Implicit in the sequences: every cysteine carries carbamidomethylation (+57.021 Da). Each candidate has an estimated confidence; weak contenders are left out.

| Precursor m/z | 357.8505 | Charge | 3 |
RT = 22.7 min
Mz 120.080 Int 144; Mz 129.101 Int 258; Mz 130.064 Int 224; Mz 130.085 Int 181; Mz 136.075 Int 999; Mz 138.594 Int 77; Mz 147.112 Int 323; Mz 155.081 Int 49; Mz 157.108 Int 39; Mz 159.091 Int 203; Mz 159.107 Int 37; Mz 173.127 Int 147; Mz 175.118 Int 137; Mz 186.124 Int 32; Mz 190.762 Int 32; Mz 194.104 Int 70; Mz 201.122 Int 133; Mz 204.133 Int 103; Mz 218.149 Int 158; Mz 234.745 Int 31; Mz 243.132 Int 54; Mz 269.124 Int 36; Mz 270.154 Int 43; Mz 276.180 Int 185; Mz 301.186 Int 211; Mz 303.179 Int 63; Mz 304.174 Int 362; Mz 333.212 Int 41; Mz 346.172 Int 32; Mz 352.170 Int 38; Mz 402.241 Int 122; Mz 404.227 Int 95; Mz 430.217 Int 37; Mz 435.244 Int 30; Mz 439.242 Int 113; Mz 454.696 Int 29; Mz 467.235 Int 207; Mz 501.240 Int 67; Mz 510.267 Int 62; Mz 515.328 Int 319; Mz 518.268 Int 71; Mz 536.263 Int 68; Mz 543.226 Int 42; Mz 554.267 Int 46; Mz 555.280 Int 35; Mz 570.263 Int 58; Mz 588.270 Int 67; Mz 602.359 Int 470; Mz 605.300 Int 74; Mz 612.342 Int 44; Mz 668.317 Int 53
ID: RFYSNWAK
Confidence: high, 99%
Calculated mass: 1070.5298 Da
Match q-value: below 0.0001
From protein: Large ribosomal subunit protein uL3 (rpl-3, P50880)
Measured neutral mass: 1070.530 Da
What each peak is: 147.112 (y1 +K), 218.149 (y2 +A), 404.227 (y3 +W), 518.268 (y4 +N), 605.300 (y5 +S), 304.174 (b2 +RF), 467.235 (b3 +Y), 554.267 (b4 +S), 129.101 (y1-H2O), 130.085 (y1-NH3), 201.122 (y2-NH3), 194.104 (y3-NH3 2+), 501.240 (y4-NH3), 588.270 (y5-NH3), 536.263 (b4-H2O), 269.124 (b4-NH3 2+), 276.180 (a2), 439.242 (a3), 352.170 (prec-NH3 3+), 120.080 (immonium F), 136.075 (immonium Y), 159.091 (immonium W)

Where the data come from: The origin of the sample is Caenorhabditis elegans. Embryo extracts incubated with GFP-Trap beads, washed, boiled in SDS buffer, SDS-PAGE and in-gel digestion; nanoLC (C18, 73-min gradient) on Orbitrap Exploris 480 with FAIMS Pro (CV -45/-65), DDA, label-free quantification. Sample conditions: material: embryos; treatment: heat stress (26 °C); extract: GFP-Trap immunoprecipitation. Digested with trypsin. The peptide ions were fragmented by HCD; the mass spectrometer was Orbitrap Exploris 480.